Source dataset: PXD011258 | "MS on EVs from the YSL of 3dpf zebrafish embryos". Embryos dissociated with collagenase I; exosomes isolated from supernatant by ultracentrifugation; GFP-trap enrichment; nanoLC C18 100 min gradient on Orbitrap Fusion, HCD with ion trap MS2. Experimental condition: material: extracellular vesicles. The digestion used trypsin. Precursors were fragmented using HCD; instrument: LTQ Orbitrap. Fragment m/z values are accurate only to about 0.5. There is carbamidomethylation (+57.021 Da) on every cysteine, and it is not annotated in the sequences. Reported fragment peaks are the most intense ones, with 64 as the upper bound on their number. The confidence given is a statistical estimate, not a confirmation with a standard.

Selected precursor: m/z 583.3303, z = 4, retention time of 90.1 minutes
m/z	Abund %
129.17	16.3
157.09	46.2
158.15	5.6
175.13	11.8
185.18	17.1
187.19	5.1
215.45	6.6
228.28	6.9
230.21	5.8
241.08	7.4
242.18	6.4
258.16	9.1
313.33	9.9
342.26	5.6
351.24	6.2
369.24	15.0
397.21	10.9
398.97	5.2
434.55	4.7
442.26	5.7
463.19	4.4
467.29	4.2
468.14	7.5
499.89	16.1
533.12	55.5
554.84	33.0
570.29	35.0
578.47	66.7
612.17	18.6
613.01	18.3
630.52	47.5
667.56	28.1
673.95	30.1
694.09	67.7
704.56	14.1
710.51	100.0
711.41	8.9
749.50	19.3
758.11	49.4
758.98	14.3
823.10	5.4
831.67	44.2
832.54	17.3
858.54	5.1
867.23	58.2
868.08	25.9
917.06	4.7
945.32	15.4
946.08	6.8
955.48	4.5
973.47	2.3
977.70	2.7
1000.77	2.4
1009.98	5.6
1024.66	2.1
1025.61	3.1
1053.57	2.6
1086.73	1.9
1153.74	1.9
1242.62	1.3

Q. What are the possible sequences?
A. ALQEGVAFQYAKPLLAAEVRR (secure)

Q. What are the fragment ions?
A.
- 175.13: y1
- 351.24: y6²⁺
- 1024.66: y9
- 694.09: y12²⁺
- 463.19: y12³⁺
- 758.11: y13²⁺
- 831.67: y14²⁺
- 867.23: y15²⁺
- 578.47: y15³⁺
- 945.32: y17²⁺
- 185.18: b2
- 313.33: b3
- 442.26: b4
- 499.89: y13-H2O³⁺
- 157.09: a2 or y1-H2O
- 612.17: y11²⁺ or y5-H2O
- 630.52: y5 or y17³⁺

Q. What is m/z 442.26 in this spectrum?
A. m/z 442.26 corresponds to b4, i.e. the first 4 residues (ALQE), charge 1+.

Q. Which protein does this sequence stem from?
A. Vitellogenin 6 precursor (vtg6, A0A8M1NG90), residues 781 to 801 (not unique: other genes encoding it, 3).

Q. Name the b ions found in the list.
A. b2, b3 and b4.